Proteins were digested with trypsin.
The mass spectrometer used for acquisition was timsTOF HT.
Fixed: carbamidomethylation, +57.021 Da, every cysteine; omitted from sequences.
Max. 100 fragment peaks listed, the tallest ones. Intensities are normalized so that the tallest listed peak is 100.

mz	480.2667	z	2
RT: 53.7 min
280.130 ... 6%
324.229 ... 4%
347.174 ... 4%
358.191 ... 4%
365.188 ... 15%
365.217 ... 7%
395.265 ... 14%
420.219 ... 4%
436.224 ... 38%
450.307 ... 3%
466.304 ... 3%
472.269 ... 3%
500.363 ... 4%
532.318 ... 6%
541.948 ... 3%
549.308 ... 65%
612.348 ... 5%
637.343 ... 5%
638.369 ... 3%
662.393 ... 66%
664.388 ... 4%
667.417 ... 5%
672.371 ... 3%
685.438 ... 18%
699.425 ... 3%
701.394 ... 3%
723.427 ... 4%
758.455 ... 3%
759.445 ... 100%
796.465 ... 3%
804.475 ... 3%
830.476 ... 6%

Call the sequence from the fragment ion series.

The precursor m/z of 480.2667 at charge 2+ translates to a neutral mass of 958.519 Da.

Here is the y series, read from the C-terminus and starting from water plus a proton (19.018):
y 365.188: +346.170 = a gap, left open
y 436.224: +71.036 = A
y 549.308: +113.084 = L/I
y 662.393: +113.085 = L/I
y 759.445: +97.052 = P
y 830.476: +71.031 = A
MH+ minus the last y ion: 129.05 = E

Sequence with mass gaps: EAPLLA(346.170 Da). L stands for leucine or isoleucine, which have the same mass.

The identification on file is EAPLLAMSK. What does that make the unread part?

346.170: MSK, 346.167 by calculation
Total: 958.516 Da calculated, 958.519 Da from the precursor.

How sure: confident
Marked peaks: 759.45 y7 | 662.39 y6 | 549.31 y5 | 436.22 y4 | 365.19 y3 | 395.27 APLL internal | 830.48 y8 | 280.13 b3-H2O | 324.23 PLL internal | 347.17 y3-H2O